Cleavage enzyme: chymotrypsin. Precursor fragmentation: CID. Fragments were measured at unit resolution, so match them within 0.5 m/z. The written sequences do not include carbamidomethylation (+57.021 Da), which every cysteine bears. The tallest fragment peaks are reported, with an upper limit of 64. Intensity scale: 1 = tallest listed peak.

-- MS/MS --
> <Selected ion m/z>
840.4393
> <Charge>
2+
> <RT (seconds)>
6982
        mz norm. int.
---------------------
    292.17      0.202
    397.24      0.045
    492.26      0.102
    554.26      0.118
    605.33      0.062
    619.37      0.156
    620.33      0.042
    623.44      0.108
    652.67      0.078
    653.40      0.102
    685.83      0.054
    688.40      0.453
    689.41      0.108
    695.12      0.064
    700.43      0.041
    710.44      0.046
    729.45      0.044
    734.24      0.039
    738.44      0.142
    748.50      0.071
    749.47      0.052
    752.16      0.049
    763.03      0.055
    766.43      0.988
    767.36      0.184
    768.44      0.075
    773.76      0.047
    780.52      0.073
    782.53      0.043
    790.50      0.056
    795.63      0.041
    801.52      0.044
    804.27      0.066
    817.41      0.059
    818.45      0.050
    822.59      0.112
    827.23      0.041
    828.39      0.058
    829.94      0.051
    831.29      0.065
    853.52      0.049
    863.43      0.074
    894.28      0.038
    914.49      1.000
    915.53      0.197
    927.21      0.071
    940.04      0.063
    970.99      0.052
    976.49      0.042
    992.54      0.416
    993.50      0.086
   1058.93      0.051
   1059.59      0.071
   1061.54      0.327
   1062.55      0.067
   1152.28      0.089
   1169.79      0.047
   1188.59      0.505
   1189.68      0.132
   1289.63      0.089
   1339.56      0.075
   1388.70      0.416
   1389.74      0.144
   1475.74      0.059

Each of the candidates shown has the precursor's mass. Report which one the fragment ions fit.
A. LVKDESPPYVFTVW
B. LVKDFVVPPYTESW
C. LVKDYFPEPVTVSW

Answer: C
Matched b and y ions by option: 5 for A, 9 for B and 18 for C.

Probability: 99%
Peak labels: 914.49 y8, 766.43 b6, 1188.59 b10, 688.40 y6, 992.54 b8, 1388.70 b12, 1061.54 y9, 292.17 y2, 915.53 y8 isotope, 767.36 b6 isotope, 619.37 b5, 1389.74 b12 isotope, 738.44 a6, 1189.68 b10 isotope, 689.41 y6 isotope, 492.26 y4, 1289.63 b11, 993.50 b8 isotope, 1339.56 y11, 863.43 b7, 748.50 b6-H2O, 1062.55 y9 isotope, 817.41 y7, 1475.74 b13, 620.33 b5 isotope